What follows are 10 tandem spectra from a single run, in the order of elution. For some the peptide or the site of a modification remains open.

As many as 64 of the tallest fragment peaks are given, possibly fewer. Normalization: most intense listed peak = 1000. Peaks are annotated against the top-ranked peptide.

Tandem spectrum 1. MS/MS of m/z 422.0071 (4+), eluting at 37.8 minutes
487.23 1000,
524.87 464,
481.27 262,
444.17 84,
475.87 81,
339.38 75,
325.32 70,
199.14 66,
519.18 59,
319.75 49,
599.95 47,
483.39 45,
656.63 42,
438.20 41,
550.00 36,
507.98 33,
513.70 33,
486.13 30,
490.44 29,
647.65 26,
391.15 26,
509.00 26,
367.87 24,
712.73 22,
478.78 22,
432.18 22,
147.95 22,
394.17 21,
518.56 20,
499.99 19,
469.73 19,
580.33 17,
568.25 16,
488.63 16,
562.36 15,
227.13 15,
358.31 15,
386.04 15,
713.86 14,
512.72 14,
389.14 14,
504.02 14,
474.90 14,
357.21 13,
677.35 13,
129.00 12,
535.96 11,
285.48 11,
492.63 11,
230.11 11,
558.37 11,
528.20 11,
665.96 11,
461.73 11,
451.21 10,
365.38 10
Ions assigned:
m/z 147.95: y1
m/z 199.14: a2
m/z 444.17: y11+++
m/z 475.87: b12+++
m/z 481.27: y12-H2O+++
m/z 487.23: y8++ or y12+++
m/z 524.87: y13+++
Candidate sequences:
1. LIEKIDRRSGKKIE	good
Theoretical neutral mass: 1683.9996 Da
Error: -0.2 ppm
Matched intensity: 63%
Measured neutral mass: 1683.999 Da
Residues whose order the peaks leave open: I2-E3, K4-K12

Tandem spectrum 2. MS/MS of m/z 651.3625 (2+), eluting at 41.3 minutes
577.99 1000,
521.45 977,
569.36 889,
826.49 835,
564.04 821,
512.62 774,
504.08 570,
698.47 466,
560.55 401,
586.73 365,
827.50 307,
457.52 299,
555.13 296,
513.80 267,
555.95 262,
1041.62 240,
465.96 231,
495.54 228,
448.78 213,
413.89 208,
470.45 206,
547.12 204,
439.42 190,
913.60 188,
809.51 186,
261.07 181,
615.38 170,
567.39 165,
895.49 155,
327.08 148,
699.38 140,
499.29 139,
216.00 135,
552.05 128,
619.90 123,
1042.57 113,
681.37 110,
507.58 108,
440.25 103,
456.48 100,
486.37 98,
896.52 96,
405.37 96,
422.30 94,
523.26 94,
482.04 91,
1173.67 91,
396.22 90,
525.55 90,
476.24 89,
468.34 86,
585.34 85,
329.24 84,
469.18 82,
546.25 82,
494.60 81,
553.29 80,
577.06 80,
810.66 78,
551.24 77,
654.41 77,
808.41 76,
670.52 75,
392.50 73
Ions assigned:
m/z 261.07: y2
m/z 456.48: a4
m/z 476.24: y4
m/z 521.45: b9++
m/z 552.05: y9++
m/z 567.39: b5-H2O
m/z 577.99: b10++
m/z 585.34: b5
m/z 670.52: a6
m/z 681.37: b6-NH3
m/z 698.47: b6
m/z 699.38: b6 13C
m/z 808.41: b7-H2O
m/z 809.51: b7-NH3
m/z 810.66: b7-NH3 13C
m/z 826.49: b7
m/z 827.50: b7 13C
m/z 895.49: b8-H2O
m/z 913.60: b8
m/z 1041.62: b9
m/z 1042.57: b9 13C
m/z 1173.67: y10
Candidate sequences:
1. KARQTLQSQLE	firm
Theoretical neutral mass: 1300.7099 Da
Error: +0.4 ppm
Matched intensity: 39%
Protein's organism: Schizosaccharomyces pombe
Measured neutral mass: 1300.710 Da
Residues whose order the peaks leave open: R3-T5

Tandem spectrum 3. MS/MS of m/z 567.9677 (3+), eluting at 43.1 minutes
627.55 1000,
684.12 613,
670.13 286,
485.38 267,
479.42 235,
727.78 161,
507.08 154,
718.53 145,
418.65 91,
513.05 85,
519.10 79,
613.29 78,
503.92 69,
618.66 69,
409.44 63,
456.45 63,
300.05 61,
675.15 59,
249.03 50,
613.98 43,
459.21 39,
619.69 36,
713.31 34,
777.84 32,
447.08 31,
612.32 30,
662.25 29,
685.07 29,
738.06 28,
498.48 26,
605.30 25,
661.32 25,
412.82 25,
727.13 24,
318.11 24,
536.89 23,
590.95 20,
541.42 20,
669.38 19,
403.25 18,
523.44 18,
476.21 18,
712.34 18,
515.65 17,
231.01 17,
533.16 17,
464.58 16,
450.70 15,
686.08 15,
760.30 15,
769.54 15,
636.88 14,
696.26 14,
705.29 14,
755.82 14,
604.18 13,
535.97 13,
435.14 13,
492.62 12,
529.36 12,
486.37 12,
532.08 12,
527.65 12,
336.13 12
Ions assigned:
m/z 249.03: y2
m/z 318.11: y3-H2O
m/z 418.65: b11+++
m/z 459.21: b4
m/z 479.42: b13-H2O+++
m/z 485.38: b13+++
m/z 627.55: b11++
m/z 661.32: b6
m/z 684.12: b12++
m/z 718.53: b13-H2O++
m/z 727.78: b13++
Candidate sequences:
1. RTSNTTVRISHISTE	good
Theoretical neutral mass: 1700.8806 Da
Error: +0.4 ppm
Matched intensity: 58%
Protein's organism: Schizosaccharomyces pombe
Measured neutral mass: 1700.881 Da
Residues whose order the peaks leave open: R1-N4, V7-H11, T14-E15

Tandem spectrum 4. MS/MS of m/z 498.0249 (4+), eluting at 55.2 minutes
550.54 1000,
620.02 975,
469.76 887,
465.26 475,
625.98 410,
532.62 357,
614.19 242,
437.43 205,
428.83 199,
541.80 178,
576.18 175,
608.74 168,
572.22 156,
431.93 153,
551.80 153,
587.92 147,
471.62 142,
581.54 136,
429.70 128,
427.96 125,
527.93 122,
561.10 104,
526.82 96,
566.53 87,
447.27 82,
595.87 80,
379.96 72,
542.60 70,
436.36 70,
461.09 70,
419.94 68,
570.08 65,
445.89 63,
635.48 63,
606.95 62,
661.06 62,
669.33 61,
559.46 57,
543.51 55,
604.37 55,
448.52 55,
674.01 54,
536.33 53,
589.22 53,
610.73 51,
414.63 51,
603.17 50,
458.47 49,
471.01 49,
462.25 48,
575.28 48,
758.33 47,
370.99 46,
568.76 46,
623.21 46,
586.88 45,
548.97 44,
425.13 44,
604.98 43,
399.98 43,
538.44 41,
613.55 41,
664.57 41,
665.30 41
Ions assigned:
m/z 428.83: b7++
m/z 532.62: b13+++
m/z 550.54: b9++
m/z 581.54: b14+++
m/z 620.02: b15+++
m/z 625.98: y15+++
Candidate sequences:
1. IRRLLFGENPNRKFDN	good
Theoretical neutral mass: 1988.0704 Da
Error: +0.0 ppm
Matched intensity: 34%
Protein's organism: Schizosaccharomyces pombe
Measured neutral mass: 1988.070 Da
Residues whose order the peaks leave open: R2-G7, E8-N9, P10-K13

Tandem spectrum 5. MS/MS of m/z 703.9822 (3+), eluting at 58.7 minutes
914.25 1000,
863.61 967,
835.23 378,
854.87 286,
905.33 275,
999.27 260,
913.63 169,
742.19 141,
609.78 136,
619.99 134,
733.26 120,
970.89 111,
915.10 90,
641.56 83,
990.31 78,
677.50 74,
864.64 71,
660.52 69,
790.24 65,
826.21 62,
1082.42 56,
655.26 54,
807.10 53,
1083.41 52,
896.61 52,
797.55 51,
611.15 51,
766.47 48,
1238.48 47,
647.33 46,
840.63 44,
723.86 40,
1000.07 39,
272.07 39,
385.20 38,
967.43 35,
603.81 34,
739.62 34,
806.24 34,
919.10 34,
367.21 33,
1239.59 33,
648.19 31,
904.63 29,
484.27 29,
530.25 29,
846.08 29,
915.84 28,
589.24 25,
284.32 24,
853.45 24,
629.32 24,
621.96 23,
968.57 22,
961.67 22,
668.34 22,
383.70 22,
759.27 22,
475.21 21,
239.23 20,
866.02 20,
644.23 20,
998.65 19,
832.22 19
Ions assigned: -
Candidate sequences: no reliable match
Measured neutral mass: 2108.925 Da

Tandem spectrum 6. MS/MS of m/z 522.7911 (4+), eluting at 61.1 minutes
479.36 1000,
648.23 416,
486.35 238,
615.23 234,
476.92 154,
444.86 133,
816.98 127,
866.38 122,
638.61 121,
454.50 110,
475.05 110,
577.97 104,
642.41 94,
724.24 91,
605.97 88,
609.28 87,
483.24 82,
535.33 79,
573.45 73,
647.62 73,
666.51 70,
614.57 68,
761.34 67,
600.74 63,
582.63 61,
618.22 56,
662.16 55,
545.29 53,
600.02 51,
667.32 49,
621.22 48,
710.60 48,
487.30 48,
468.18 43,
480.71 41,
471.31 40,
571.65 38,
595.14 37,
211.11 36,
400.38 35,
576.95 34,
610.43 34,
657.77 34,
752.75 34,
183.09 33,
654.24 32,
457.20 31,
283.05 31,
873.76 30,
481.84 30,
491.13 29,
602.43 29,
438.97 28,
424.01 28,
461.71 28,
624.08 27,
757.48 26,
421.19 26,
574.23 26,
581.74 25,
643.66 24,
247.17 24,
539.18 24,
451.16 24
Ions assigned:
m/z 247.17: y2
m/z 444.86: b11+++
m/z 457.20: y4
m/z 483.24: b12+++
m/z 486.35: b4
m/z 487.30: b4 13C
m/z 642.41: y6
m/z 724.24: b12++
m/z 757.48: y7
Candidate sequences:
1. ITRDVLRYKADDGKPLVE	good
Theoretical neutral mass: 2087.1375 Da
Error: -1.1 ppm
Matched intensity: 15%
Protein's organism: Schizosaccharomyces pombe
Measured neutral mass: 2087.135 Da
Residues whose order the peaks leave open: I1-D4, V5-D11, G13-K14, P15-L16, V17-E18

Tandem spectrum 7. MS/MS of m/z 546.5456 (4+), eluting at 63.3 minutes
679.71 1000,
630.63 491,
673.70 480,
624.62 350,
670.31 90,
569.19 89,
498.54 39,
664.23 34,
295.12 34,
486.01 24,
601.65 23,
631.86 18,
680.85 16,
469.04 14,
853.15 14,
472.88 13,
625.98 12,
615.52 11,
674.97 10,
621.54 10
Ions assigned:
m/z 295.12: y2
m/z 569.19: b16+++
m/z 601.65: b17+++
m/z 630.63: b18+++
m/z 670.31: y19-H2O+++
m/z 679.71: b19+++
Candidate sequences:
1. RGPIKAVKYSPIHADAPSFE	tentative
Measured neutral mass: 2182.153 Da

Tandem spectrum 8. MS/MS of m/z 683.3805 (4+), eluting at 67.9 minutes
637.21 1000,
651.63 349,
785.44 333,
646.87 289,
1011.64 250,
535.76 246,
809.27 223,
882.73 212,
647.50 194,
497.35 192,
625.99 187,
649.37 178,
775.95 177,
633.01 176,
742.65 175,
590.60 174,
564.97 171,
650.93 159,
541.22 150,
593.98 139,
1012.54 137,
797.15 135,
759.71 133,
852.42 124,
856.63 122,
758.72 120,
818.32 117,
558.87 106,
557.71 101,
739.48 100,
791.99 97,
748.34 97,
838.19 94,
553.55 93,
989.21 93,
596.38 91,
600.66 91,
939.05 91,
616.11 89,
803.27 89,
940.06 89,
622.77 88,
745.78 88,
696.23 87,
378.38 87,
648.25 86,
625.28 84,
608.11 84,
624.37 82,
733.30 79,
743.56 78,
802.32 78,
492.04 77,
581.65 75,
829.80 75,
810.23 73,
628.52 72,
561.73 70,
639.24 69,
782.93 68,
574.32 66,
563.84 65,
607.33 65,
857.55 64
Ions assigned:
m/z 378.38: b7++
m/z 607.33: b11++
m/z 759.71: y13++
m/z 809.27: y14++
m/z 882.73: y15++
m/z 939.05: y16++
m/z 1011.64: y9
m/z 1012.54: y9 13C
Candidate sequences:
1. ADRNAARVLFVHRNVPGVLRQVNE	firm
Theoretical neutral mass: 2729.4950 Da
Error: -0.8 ppm
Matched intensity: 13%
Protein's organism: Schizosaccharomyces pombe
Measured neutral mass: 2729.493 Da
Residues whose order the peaks leave open: A1-R7, H12-V15, P16-E24

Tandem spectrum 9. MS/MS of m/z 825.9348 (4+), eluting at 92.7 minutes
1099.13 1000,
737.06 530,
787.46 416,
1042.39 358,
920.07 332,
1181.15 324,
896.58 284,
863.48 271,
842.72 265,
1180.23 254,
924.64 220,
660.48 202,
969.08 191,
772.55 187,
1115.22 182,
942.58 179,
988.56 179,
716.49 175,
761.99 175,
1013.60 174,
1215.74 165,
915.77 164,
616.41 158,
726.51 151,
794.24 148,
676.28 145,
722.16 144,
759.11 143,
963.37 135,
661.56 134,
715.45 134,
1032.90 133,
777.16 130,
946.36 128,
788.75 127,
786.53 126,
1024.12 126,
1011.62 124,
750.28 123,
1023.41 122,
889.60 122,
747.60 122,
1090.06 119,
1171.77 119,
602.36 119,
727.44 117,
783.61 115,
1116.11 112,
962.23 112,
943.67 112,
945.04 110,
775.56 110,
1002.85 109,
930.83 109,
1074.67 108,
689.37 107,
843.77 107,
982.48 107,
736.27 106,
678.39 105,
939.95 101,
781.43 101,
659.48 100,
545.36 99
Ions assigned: -
Candidate sequences: not identified
Measured neutral mass: 3299.710 Da

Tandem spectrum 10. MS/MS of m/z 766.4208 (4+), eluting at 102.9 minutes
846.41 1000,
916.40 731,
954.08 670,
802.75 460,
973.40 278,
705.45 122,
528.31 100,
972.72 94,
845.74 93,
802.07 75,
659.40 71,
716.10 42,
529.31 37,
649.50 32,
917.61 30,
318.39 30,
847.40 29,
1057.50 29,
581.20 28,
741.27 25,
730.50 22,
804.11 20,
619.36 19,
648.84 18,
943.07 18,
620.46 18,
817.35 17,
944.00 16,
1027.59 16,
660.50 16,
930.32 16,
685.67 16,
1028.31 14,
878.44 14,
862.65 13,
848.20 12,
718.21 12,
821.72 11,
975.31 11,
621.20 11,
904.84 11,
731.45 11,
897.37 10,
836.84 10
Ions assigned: -
Candidate sequences: no reliable match
Measured neutral mass: 3061.654 Da

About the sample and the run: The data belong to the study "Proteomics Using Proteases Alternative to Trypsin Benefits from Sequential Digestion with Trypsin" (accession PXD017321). Sample: Schizosaccharomyces pombe OY26. The study compares proteases alternative to trypsin (elastase, AspN, GluC, chymotrypsin, proteinase K), alone or in sequential digestion with trypsin, for protein identification and sequence coverage in fission yeast whole cell lysates. The runs deposited here are replicate digests of one lysate with AspN or GluC. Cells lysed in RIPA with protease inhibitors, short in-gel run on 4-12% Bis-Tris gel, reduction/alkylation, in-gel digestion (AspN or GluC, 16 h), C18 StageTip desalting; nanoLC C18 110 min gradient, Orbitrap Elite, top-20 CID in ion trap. Sample conditions: strain: oy26; material: whole cell lysate; extract: in-gel digest with GluC. The enzyme used for digestion was Glu-C. Precursors were fragmented using CID; instrument: LTQ Orbitrap Elite. MS2 resolution: low (0.5 m/z tolerance).